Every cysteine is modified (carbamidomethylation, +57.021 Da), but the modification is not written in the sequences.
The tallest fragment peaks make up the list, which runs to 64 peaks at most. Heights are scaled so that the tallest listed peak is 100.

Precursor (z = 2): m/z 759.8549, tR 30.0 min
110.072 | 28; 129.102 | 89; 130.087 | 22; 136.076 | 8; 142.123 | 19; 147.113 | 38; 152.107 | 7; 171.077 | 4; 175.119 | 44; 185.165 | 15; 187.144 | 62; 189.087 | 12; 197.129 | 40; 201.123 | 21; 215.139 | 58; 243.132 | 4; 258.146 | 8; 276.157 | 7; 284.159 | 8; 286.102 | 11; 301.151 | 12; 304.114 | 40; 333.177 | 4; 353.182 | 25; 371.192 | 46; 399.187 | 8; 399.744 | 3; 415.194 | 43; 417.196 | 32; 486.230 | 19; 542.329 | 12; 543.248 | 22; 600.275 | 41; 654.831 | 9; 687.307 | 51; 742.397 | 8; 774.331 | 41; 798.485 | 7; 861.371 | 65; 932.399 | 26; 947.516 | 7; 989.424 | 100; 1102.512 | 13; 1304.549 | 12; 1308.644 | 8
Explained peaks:
* 129.102 = y(1)-H2O
* 130.087 = y(1)-NH3
* 147.113 = y(1)
* 171.077 = int(TS-H2O)
* 187.144 = a(2)
* 189.087 = int(TS)
* 197.129 = b(2)-H2O
* 215.139 = b(2)
* 284.159 = b(3)-H2O
* 286.102 = int(TSD-H2O)
* 301.151 = y(3)
* 304.114 = int(TSD)
* 399.187 = b(4)-H2O
* 415.194 = y(4)
* 417.196 = b(4)
* 486.230 = y(5)
* 543.248 = y(6)
* 600.275 = y(7)
* 687.307 = y(8)
* 774.331 = y(9)
* 861.371 = y(10)
* 932.399 = y(11)
* 989.424 = y(12)
* 1102.512 = y(13)
* 1304.549 = y(15)
Likeliest peptide: LTSDLGASSSGGANN[Ammonia-loss]GK - uncertain / LTSDLGASSSGGAN[Ammonia-loss]NGK - outside chance
The peaks do not settle the modification site.
Neutral mass: 1517.695 Da

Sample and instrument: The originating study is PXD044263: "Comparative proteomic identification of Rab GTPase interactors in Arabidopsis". This sample is of Arabidopsis thaliana origin. Conditions of this sample: strain: Col-0; material: roots; treatment: naphthyl acetic acid; dose: 5 µM; time: 3 days after treatment (17 days growth); medium: 0.3x Murashige and Skoog, 1% sucrose, liquid; extract: anti-GFP co-immunoprecipitation of crosslinked microsomes. Proteins were proteolysed with trypsin. MS used: Q Exactive.